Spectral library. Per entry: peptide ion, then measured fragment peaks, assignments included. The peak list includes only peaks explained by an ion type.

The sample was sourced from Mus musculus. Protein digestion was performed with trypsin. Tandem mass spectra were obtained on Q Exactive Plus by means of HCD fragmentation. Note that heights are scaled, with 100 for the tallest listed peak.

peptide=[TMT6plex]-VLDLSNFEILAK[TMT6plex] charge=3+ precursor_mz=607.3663
102.055 5 E immonium
120.080 100 F immonium
184.071 3 internal SN-H2O
199.180 5 internal IL-CO
202.081 3 internal SN
227.174 2 internal IL
230.169 35 tag ion
249.122 3 internal FE-CO
277.117 9 internal FE
301.242 4 a1
329.237 11 b1
376.274 48 y1
427.250 5 internal EILA
442.320 8 b2
447.311 87 y2
557.347 46 b3
560.394 47 y3
670.430 23 b4
673.478 16 y4
729.467 2 a5
739.450 13 b5-H2O
757.462 17 b5
784.508 2 y5-H2O
802.518 4 y5
843.509 6 a6
853.492 7 b6-H2O
871.503 41 b6
990.570 3 a7
1018.570 7 b7
1130.592 2 b8-NH3
1147.613 15 b8
Confidence in the match: 0.99